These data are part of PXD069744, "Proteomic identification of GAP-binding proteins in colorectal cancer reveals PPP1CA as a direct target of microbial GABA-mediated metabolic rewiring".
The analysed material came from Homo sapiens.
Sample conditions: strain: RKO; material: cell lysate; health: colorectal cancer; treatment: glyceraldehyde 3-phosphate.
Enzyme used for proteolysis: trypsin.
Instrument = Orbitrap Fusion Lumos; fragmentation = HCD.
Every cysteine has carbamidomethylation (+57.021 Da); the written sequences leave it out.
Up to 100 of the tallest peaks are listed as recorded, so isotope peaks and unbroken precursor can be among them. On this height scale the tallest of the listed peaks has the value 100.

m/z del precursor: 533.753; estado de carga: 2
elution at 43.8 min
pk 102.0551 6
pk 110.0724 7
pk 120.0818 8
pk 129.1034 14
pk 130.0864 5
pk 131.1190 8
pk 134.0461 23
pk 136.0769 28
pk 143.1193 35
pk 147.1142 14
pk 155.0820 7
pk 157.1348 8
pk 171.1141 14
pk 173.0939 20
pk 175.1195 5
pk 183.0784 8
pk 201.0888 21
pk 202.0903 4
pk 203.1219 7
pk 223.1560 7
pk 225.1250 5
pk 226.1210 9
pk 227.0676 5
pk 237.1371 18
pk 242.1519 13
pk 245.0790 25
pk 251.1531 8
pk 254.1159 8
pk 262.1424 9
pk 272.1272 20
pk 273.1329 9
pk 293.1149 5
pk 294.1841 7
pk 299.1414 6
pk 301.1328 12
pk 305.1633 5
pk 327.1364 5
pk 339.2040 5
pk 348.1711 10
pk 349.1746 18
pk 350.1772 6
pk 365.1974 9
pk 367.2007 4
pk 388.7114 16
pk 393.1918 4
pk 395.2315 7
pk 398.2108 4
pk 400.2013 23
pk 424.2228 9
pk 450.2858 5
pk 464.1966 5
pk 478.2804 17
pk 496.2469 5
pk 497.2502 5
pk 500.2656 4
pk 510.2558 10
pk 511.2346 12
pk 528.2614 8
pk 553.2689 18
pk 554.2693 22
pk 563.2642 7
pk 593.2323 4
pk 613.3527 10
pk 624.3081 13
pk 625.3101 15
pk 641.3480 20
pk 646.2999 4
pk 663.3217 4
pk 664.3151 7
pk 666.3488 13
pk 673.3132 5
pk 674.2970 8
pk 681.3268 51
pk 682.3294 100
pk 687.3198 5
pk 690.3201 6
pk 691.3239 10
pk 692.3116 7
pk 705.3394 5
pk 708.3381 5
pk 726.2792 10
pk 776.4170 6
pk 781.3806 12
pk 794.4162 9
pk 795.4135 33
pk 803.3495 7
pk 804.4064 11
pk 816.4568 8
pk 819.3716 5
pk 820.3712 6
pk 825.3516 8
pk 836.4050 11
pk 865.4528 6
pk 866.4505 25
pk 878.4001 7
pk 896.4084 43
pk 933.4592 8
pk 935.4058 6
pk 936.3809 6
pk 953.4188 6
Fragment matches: 134.0461 y1; 726.2792 y5; 825.3516 y6; 953.4188 y7; 242.1519 b2; 478.2804 b4; 641.3480 b5; 804.4064 b6; 933.4592 b7; 245.0790 y2-H2O; 935.4058 y7-H2O; 936.3809 y7-NH3; 225.1250 b2-NH3; 624.3081 b5-NH3; 450.2858 a4; 613.3527 a5; 776.4170 a6; 102.0551 imm(E); 110.0724 imm(H); 136.0769 imm(Y)
Sequence: IQVHYYED
Assignment confidence: confident, 99%
Intensity explained: 20%
Cleavages seen: 7 of 7
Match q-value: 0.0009
Neutral mass: 1065.491 Da
Termini: one end was not made by the enzyme
Order not fixed by the main ion series: none